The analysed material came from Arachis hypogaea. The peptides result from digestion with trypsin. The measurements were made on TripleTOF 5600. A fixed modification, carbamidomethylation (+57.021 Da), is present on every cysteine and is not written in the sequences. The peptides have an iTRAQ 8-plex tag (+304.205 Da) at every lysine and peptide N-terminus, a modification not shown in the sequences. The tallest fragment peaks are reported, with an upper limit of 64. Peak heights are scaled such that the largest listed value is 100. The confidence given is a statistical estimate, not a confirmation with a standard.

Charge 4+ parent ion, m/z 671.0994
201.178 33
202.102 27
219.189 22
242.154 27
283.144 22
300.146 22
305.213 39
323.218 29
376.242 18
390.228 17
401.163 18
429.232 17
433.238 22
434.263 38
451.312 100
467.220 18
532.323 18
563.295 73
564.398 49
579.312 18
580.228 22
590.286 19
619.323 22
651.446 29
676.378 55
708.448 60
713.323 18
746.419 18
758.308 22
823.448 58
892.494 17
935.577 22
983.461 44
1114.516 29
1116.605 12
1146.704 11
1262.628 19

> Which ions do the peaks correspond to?
y1 +K 451.312, y2 +L 564.398, y4 +GS 708.448, y6 +NL 935.577, b2 +EE 563.295, b3 +I 676.378, b4 +F 823.448, b5 +C 983.461, b6 +M 1114.516, whole tag 305.213

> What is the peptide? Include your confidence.
EEIFCMFEGALDNLGSLK (confidence 99%)

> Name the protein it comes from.
DUF3700 domain-containing protein (Ahy_A04g021262, A0A445DK59), residues 74 to 91 (other genes whose proteins hold it: 1).

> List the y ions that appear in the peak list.
y1, y2, y4 and y6.

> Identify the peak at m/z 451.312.
What appears at m/z 451.312 is y1, namely the last residue (K), charge 1+.

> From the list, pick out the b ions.
b2, b3, b4, b5 and b6.